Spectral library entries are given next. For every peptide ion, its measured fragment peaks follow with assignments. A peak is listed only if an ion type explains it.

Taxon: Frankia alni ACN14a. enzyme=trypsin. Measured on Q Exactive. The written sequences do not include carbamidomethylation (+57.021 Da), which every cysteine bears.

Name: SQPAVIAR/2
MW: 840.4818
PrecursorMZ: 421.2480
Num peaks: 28
60.045 25 a1+
70.066 25 P immonium
72.081 3 V immonium
84.045 3 Q-NH3 immonium
86.097 21 L/I immonium
101.071 3 Q immonium
112.087 3 R-NH3 immonium
141.102 11 internal-PA-CO
157.134 4 internal-IA-CO
158.092 4 y1-NH3+
169.097 18 internal-PA
175.119 24 y1+
185.129 2 internal-IA
185.165 9 internal-VI-CO
188.102 5 a2+
198.087 4 b2-H2O+
199.072 12 b2-NH3+
213.160 3 internal-VI
216.098 49 b2+
246.156 4 y2+
268.166 14 internal-PAV
313.703 40 y6++
359.241 11 y3+
381.248 3 internal-PAVI
458.309 21 y4+
529.346 23 y5+
609.369 4 y6-NH3+
626.399 100 y6+
Posterior probability: 0.99

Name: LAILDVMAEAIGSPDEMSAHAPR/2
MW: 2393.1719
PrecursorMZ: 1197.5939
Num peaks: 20
175.119 10 y1+
185.129 13 b2+
272.172 23 y2+
298.213 18 b3+
342.202 11 internal-ILD
343.208 18 y3+
413.238 13 internal-AILD
526.328 16 b5+
625.396 14 b6+
898.421 20 y8+
1027.548 11 b10+
1110.501 38 y10+
1254.560 86 y12+
1255.559 100 y12+ isotope
1367.642 29 y13+
1368.642 44 y13+ isotope
1438.679 28 y14+
1439.678 43 y14+ isotope
1567.720 16 y15+
1638.754 19 y16+
Posterior probability: 0.99

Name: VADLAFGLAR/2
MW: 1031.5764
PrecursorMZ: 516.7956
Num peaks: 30
72.082 96 V immonium
86.097 23 L/I immonium
112.087 3 R-NH3 immonium
120.081 6 F immonium
143.118 86 a2+
157.134 3 internal-LA-CO
158.093 4 y1-NH3+
171.113 80 b2+
175.119 24 y1+
185.129 7 internal-LA
187.071 2 internal-AD
201.124 18 internal-DL-CO
229.120 11 internal-DL
246.157 7 y2+
276.133 4 internal-AFG
286.140 95 b3+
300.155 25 internal-ADL
318.182 3 internal-FGL
342.216 2 y3-NH3+
359.240 4 y3+
371.231 7 a4+
389.217 3 internal-LAFG
399.228 9 b4+
416.261 40 y4+
546.303 4 y5-NH3+
563.331 92 y5+
634.368 100 y6+
747.452 46 y7+
862.479 84 y8+
933.515 35 y9+
Posterior probability: 0.99

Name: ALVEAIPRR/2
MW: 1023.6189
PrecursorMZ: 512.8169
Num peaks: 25
72.082 45 V immonium
86.097 49 L/I immonium
112.088 17 R-NH3 immonium
157.134 82 a2+
175.119 84 y1+
185.129 100 b2+
229.118 17 internal-VE
284.197 21 b3+
300.155 13 internal-VEA
306.700 37 y5++
371.225 13 y6++
411.246 17 y3-NH3+
413.242 12 b4+
420.756 63 y7++
428.273 43 y3+
477.299 27 y8++
484.278 12 b5+
541.358 10 y4+
595.370 20 y5-NH3+
612.395 19 y5+
724.414 21 y6-NH3+
741.438 31 y6+
823.477 19 y7-NH3+
840.509 14 y7+
850.513 10 b8+
Posterior probability: 0.99